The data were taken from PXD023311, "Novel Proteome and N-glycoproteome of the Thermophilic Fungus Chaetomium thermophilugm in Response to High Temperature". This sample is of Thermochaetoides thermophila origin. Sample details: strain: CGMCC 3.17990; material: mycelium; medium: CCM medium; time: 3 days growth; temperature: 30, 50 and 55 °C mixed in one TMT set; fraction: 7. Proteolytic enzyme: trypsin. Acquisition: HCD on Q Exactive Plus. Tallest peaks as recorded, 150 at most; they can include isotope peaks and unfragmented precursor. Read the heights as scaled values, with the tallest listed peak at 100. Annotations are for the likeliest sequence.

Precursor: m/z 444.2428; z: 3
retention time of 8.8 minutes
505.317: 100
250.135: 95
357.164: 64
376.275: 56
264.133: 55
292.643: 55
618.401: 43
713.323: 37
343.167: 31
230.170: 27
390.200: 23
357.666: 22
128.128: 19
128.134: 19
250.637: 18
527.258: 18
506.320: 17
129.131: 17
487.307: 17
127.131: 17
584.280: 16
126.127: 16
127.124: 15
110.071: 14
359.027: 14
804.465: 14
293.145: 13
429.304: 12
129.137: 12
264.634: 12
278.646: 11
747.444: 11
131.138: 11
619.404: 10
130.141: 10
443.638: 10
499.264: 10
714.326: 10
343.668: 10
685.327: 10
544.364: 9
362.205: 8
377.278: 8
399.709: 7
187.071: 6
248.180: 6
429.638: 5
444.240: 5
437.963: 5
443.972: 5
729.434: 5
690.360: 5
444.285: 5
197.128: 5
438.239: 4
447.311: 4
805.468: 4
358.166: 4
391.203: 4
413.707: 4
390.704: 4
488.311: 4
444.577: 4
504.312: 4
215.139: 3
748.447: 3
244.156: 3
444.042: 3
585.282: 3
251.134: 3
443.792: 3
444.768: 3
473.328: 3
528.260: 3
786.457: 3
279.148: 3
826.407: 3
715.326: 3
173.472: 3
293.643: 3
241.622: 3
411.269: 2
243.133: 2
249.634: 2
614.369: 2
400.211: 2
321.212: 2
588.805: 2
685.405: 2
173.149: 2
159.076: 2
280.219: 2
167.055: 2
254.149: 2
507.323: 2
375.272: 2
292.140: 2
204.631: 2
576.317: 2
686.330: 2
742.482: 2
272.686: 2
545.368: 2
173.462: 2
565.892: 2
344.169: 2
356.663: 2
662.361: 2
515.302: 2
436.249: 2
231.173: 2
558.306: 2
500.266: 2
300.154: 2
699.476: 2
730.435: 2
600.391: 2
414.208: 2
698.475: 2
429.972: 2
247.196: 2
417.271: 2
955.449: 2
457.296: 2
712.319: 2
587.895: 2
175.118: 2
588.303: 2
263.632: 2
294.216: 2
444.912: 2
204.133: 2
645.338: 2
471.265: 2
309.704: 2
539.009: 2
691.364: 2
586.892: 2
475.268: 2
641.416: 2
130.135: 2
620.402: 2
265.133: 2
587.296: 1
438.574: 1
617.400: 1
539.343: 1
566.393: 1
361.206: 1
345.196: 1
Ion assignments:
376.275	y1 +K(tmt)
505.317	y2 +E
618.401	y3 +I
309.704	y3 2+
747.444	y4 +E
804.465	y5 +G
471.265	y6 2+ +H
390.200	b1 +(tmt)-C(cam)
527.258	b2 +H
264.133	b2 2+
584.280	b3 +G
292.643	b3 2+
713.323	b4 +E
357.164	b4 2+
826.407	b5 +I
413.707	b5 2+
955.449	b6 +E
487.307	y2-H2O
244.156	y2-H2O 2+
600.391	y3-H2O
729.434	y4-H2O
786.457	y5-H2O
362.205	a1
499.264	a2
685.327	a4
438.239	parent-H2O 3+
444.240	parent 3+
159.076	int GE-CO
187.071	int GE
215.139	int EI-CO
243.133	int EI
300.154	int GEI
110.071	H immonium
230.170	tag ion
126.127	reporter
127.124	reporter
127.131	reporter
128.128	reporter
128.134	reporter
129.131	reporter
129.137	reporter
130.135	reporter
130.141	reporter
131.138	reporter
231.173	tag ion iso1
264.634	b2 2+ iso1
293.145	b3 2+ iso1
357.666	b4 2+ iso1
358.166	b4 2+ iso2
377.278	y1 iso1
391.203	b1 iso1
414.208	b5 2+ iso1
438.574	parent-H2O 3+ iso1
444.577	parent 3+ iso1
444.912	parent 3+ iso2
488.311	y2-H2O iso1
500.266	a2 iso1
506.320	y2 iso1
507.323	y2 iso2
528.260	b2 iso1
585.282	b3 iso1
619.404	y3 iso1
620.402	y3 iso2
686.330	a4 iso1
714.326	b4 iso1
715.326	b4 iso2
730.435	y4-H2O iso1
748.447	y4 iso1
805.468	y5 iso1
Peptide call: (tmt)-C(cam)HGEIEK(tmt)
Reliability: 99%
PTMs: a TMT 6/10/11-plex tag on the N-terminus, carbamidomethylation on C1 and a TMT 6/10/11-plex tag on K7
Molecular formula: C51[13C]8H97N13[15N]2O17S
Theoretical neutral mass: 1329.7117 Da
Mass error: -3.8 ppm
Matched intensity: 70%
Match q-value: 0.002
From protein: Serine-type endopeptidase-like protein (CTHT_0008160, G0RZZ4)
Location: 146-152
Protein's organism: Chaetomium thermophilum
Cleavage: one end was not made by the enzyme